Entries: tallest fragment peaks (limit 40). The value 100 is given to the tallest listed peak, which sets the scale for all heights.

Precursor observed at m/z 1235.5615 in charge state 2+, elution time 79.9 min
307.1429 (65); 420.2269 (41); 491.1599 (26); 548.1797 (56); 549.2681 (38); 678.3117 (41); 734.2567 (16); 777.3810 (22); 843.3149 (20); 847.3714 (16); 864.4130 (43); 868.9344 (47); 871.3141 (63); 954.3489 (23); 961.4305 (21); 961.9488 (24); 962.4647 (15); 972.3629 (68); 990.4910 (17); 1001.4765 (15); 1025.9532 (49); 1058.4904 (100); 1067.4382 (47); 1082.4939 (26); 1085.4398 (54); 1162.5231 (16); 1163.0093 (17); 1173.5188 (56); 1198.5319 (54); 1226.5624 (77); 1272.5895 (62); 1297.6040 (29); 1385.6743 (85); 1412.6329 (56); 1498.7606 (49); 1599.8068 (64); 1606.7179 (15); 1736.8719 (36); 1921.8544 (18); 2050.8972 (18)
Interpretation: C(+39.99)EAFGWHTIIVDGHSVEELC(+57.02)K, probability 70%; alternatively something else, probability 30%
Observed mass: 2469.108 Da
Assignments: 307.1429 is y2 | 420.2269 is y3 | 549.2681 is y4 | 678.3117 is y5 | 777.3810 is y6 | 864.4130 is y7 | 1001.4765 is y8 | 1058.4904 is y9 | 1173.5188 is y10 | 1272.5895 is y11 | 1385.6743 is y12 | 1498.7606 is y13 | 1599.8068 is y14 | 1736.8719 is y15 | 868.9344 is y15++ | 990.4910 is y17++ | 491.1599 is b4 | 548.1797 is b5 | 734.2567 is b6 | 871.3141 is b7 | 972.3629 is b8 | 1085.4398 is b9 | 1198.5319 is b10 | 1297.6040 is b11 | 1412.6329 is b12 | 1606.7179 is b14 | 847.3714 is b15++ | 1921.8544 is b17 | 961.4305 is b17++ | 2050.8972 is b18 | 1025.9532 is b18++ | 1082.4939 is b19++ | 954.3489 is b8-H2O | 1067.4382 is b9-H2O | 1226.5624 is parent-H2O++

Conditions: Derived from Mus musculus. Sample conditions: strain: C57BL/6; material: jejunum enterocytes. Protease used: trypsin. MS/MS fragmentation: HCD.